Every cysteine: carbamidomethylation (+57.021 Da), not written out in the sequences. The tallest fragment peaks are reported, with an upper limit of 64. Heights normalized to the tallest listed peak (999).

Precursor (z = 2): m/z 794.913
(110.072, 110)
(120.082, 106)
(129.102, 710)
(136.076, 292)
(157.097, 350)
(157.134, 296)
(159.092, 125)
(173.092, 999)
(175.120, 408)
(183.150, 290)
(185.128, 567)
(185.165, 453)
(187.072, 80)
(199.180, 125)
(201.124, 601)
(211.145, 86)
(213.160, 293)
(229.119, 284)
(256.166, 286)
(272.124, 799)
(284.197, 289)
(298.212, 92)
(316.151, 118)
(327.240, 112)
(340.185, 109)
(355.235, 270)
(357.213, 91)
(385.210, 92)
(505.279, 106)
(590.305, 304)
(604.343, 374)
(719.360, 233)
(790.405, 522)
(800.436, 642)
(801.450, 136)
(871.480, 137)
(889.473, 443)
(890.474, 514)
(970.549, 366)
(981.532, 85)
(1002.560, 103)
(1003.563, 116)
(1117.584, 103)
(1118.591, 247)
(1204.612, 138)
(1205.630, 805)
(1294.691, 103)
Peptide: GVDISDLVADVGTTAR (99%)
Theoretical neutral mass: 1587.8104 Da
Backbone bonds with an ion: 11 of 15
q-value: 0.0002
Residues whose order the peaks leave open: G1-V2, G12-A15
Fragment matches:
175.120 y1
505.279 y5
604.343 y6
719.360 y7
790.405 y8
889.473 y9
1002.560 y10
1117.584 y11
1204.612 y12
157.097 b2
272.124 b3
385.210 b4
129.102 a2
357.213 a4
284.197 internal LVA
316.151 internal DIS
1003.563 y10 M+1

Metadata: Biological source: Microbacterium sp. Conditions of this sample: strain: HG3. The proteins underwent trypsin digestion. The instrument in this experiment was Q Exactive HF.